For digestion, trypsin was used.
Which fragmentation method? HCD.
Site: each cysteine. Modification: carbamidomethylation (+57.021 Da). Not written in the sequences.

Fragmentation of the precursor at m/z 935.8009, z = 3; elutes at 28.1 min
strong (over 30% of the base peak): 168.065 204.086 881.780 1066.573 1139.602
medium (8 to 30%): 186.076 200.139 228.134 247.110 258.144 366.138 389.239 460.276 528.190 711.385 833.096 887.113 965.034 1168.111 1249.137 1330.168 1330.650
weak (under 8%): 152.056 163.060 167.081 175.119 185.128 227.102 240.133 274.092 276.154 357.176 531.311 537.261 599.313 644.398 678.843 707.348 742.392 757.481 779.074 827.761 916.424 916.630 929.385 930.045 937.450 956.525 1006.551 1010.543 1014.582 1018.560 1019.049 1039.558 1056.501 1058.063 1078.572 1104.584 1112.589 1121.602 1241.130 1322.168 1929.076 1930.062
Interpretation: NLEKN(+876.32)STKQEILAALEK
Confidence: 0.90
Molecular formula: C117H201N25O53
Calculated mass: 2804.3802 Da
Error: +0.3 ppm
Intensity explained: 73%
Backbone bonds with an ion: 10 of 16
Residues the ladder does not order: N1-L2, K4-N5, S6-K8, Q9-E10, E16-K17
Peak identities: {"ox HexNAc-2H2O": 168.065, "int. LA": 185.128, "ox HexNAc-H2O": 186.076, "a2": 200.139, "ox HexNAc": 204.086, "b2": 228.134, "y2-H2O": 258.144, "y2": 276.154, "b3": 357.176, "ox HexHexNAc": 366.138, "y3": 389.239, "y4": 460.276, "ox Hex2HexNAc": 528.190, "y5": 531.311, "b5": 599.313, "y6": 644.398, "Y1^3": 711.385, "y7": 757.481, "Y2^3": 779.074, "Y2+Fuc^3": 827.761, "Y3^3": 833.096, "Y4^3": 887.113, "Y0^2": 965.034, "y9": 1014.582, "Y1^2": 1066.573, "Y1+Fuc^2": 1139.602, "Y2^2": 1168.111, "Y3^2": 1249.137, "Y4^2": 1330.168, "Y0": 1929.076}